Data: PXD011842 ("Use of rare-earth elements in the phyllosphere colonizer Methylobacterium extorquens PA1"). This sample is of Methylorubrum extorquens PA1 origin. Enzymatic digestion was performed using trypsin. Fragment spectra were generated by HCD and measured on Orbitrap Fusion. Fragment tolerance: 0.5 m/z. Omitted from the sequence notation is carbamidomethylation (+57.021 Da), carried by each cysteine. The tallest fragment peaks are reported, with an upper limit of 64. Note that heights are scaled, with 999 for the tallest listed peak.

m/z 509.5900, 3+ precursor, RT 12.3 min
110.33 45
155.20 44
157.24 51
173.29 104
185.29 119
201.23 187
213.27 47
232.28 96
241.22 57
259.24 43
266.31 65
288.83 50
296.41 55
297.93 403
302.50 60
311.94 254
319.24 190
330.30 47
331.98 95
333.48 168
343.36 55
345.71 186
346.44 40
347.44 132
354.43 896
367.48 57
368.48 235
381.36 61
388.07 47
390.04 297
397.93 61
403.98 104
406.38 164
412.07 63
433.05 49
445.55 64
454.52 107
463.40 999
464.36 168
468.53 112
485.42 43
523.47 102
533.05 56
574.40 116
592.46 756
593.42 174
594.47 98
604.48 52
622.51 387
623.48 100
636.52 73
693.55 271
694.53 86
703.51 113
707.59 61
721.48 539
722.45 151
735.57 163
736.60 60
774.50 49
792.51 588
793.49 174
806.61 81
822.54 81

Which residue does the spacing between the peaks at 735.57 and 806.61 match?
Gap 71.04: alanine (A), residue mass 71.04.

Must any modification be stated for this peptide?
Nope.

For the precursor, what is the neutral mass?
Applying (m/z − 1.00728) × 3 yields 1525.748 Da.

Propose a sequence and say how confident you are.
HKAGEVIAEEGSSGR
Confidence: 99%

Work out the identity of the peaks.
y1-H2O at 157.24, y2 at 232.28, b2 at 266.31, b6 2+ at 311.94, y3 at 319.24, b7 2+ at 368.48, b8 2+ or b12 3+ at 403.98, y4 at 406.38, y5 at 463.40, y5 isotope at 464.36, b9 2+ at 468.53, b5 at 523.47, b10 2+ at 533.05, y6-H2O at 574.40, y6 at 592.46, y6 isotope at 593.42, b6-H2O at 604.48, b6 at 622.51, b6 isotope at 623.48, y7 at 721.48, y7 isotope at 722.45, b7 at 735.57, b7 isotope at 736.60, y8-H2O at 774.50, y8 at 792.51, y8 isotope at 793.49, b8 at 806.61

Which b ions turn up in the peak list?
b2, b5, b6, b7, b8, b9 and b10.

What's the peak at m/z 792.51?
The peak at m/z 792.51 is assigned to y8, which represents the last 8 residues (AEEGSSGR), charge 1+.

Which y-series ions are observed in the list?
y2, y3, y4, y5, y6, y7 and y8.